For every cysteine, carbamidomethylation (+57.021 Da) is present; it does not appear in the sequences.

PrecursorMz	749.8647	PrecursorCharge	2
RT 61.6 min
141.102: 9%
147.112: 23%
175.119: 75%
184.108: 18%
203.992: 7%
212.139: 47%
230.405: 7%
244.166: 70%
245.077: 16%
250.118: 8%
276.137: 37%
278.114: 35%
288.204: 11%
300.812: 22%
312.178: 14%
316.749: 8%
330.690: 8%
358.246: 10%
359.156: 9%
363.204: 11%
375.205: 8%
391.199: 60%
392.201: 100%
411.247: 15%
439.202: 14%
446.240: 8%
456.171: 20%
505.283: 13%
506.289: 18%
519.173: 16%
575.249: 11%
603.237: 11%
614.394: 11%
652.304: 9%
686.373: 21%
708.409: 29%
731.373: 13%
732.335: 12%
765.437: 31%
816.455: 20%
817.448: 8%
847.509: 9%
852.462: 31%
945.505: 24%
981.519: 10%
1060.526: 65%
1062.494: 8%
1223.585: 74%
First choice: M(+15.99)KYDESDNVLIR
ID confidence: 99%
Alternative assignments: none
Mods: oxidation on M1; Error: +1.0 ppm; Intensity explained: 35%; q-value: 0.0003; Source protein: Mitochondrial import inner membrane translocase subunit TIM44 (Timm44, O35094); Measured neutral mass: 1497.715 Da; Stretches of unproven order: M1-K2, S6-D7, N8-L10
Identified fragments: y1 (175.12), b2-CH4SO (212.14), b2 (276.14), y2 (288.20), b3-CH4SO (375.21), b3 (439.20), y5 (614.39), y7 (816.46), y8 (945.51), y9 (1060.53), y10 (1223.59)

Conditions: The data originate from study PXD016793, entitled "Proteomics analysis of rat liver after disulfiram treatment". The origin of the sample is Rattus norvegicus. Recorded for this sample: strain: Sprague-Dawley; material: liver; treatment: none (standard diet alone); dose: 0 mg/kg body weight; medium: standard diet; time: 12 weeks. The sample was digested using trypsin. The spectra come from Q Exactive, and fragmentation was by HCD.